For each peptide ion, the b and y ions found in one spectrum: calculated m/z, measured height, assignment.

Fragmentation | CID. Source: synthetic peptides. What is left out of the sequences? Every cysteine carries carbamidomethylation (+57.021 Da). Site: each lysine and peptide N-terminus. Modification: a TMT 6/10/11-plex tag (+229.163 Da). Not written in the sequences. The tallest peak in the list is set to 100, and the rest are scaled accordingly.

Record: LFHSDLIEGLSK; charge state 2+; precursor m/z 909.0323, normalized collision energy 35
829.441,100 "b5";
988.624,80 "y7";
633.413,72 "y4";
762.456,47 "y5";
1184.651,46 "b8";
1327.742,44 "y10";
1190.683,41 "y9";
490.323,35 "b2";
1055.609,32 "b7";
463.308,30 "y2";
942.525,30 "b6";
343.254,29 "b1";
376.276,28 "y1";
627.382,28 "b3";
875.540,27 "y6";
1474.810,24 "y11";
1103.651,22 "y8";
1354.757,15 "b10";
1241.673,12 "b9";
714.414,10 "b4";
1441.789,10 "b11";
664.375,7 "y10++";
576.392,6 "y3";
737.909,5 "y11++";
471.766,3 "b6++";
721.398,3 "b11++";
592.829,2 "b8++";
677.882,2 "b10++";
528.308,1 "b7++"

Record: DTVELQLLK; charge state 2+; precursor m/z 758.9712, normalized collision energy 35
674.356,100 "b4";
376.276,82 "y1";
730.502,79 "y4";
843.586,77 "y5";
915.498,75 "b6";
1028.583,71 "b7";
489.360,70 "y2";
602.444,64 "y3";
972.629,59 "y6";
1141.667,56 "b8";
787.440,54 "b5";
345.197,52 "b1";
1172.745,50 "y8";
545.313,40 "b3";
446.245,30 "b2";
1071.698,26 "y7";
586.876,4 "y8++"

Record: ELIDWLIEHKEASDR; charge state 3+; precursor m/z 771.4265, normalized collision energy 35
1069.580,100 "b14++";
806.936,90 "y11++";
700.408,65 "b4";
536.291,37 "y7++";
920.991,20 "y13++";
933.032,20 "b11++";
713.896,16 "y10++";
977.533,15 "y14++";
448.215,12 "y4";
999.571,12 "b6";
1071.574,12 "y7";
934.516,11 "y6";
472.297,9 "b2";
359.213,8 "b1";
585.381,8 "b3";
657.354,8 "y9++";
886.487,8 "b5";
868.511,7 "b10++";
1241.698,7 "b8";
600.812,6 "y8++";
864.449,6 "y12++";
1112.655,6 "b7";
577.258,5 "y5";
968.551,5 "b12++";
1200.617,5 "y8";
377.178,3 "y3";
467.761,3 "y6++";
689.882,2 "b9++";
1012.067,2 "b13++";
1313.701,2 "y9";
1378.757,1 "b9"

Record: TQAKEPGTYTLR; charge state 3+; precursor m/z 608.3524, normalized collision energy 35
508.811,100 "b5++";
807.436,72 "y7";
768.427,61 "b10++";
824.969,43 "b11++";
717.903,30 "b9++";
746.920,28 "y11++";
636.372,17 "b8++";
682.890,16 "y10++";
444.289,14 "b4++";
585.848,10 "b7++";
647.372,7 "y9++";
936.479,7 "y8";
331.218,6 "b1";
459.276,6 "b2";
710.383,6 "y6";
175.119,4 "y1";
530.314,4 "b3";
557.337,4 "b6++";
1016.614,4 "b5";
552.314,3 "y4";
288.203,1 "y2";
389.251,1 "y3";
653.362,1 "y5";
1492.832,1 "y11"

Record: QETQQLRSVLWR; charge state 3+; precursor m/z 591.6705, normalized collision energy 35
706.907,100 "b10++";
799.946,50 "b11++";
650.365,35 "b9++";
643.870,30 "y10++";
487.271,26 "b2";
660.383,23 "y5";
708.391,20 "y11++";
557.314,14 "b7++";
716.378,14 "b4";
358.229,12 "b1";
474.282,11 "y3";
573.351,11 "y4";
844.436,11 "b5";
600.830,8 "b8++";
361.198,6 "y2";
175.119,5 "y1";
465.288,5 "y7++";
330.695,3 "y5++";
529.317,3 "y8++";
929.568,3 "y7";
957.520,3 "b6";
408.746,2 "y6++";
1412.806,2 "b10"